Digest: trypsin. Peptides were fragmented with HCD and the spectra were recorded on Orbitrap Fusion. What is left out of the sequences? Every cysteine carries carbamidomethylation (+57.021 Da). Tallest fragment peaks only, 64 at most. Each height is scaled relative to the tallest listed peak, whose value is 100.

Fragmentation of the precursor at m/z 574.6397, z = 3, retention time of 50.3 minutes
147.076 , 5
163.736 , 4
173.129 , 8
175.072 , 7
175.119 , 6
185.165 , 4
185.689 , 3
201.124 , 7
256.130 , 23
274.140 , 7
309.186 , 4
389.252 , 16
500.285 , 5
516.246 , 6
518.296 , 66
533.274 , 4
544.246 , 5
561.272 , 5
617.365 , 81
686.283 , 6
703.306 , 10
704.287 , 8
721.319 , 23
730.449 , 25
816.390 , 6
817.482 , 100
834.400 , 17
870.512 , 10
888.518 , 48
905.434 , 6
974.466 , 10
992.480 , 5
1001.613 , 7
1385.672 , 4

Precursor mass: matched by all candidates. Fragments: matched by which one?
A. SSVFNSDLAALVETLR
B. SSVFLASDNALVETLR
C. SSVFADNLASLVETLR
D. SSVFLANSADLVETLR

C fits best. In terms of matched b and y ions, the counts are 9 for A, 9 for B, 15 for C and 9 for D.

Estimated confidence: very high
Assignments: 175.119 y1, 389.252 y3, 518.296 y4, 617.365 y5, 309.186 y5^2+, 730.449 y6, 817.482 y7, 888.518 y8, 1001.613 y9, 175.072 b2, 274.140 b3, 721.319 b7, 834.400 b8, 905.434 b9, 992.480 b10, 500.285 y4-H2O, 870.512 y8-H2O, 256.130 b3-H2O, 703.306 b7-H2O, 704.287 b7-NH3, 816.390 b8-H2O, 974.466 b10-H2O, 147.076 a2, 173.129 int. SL-CO, 201.124 int. SL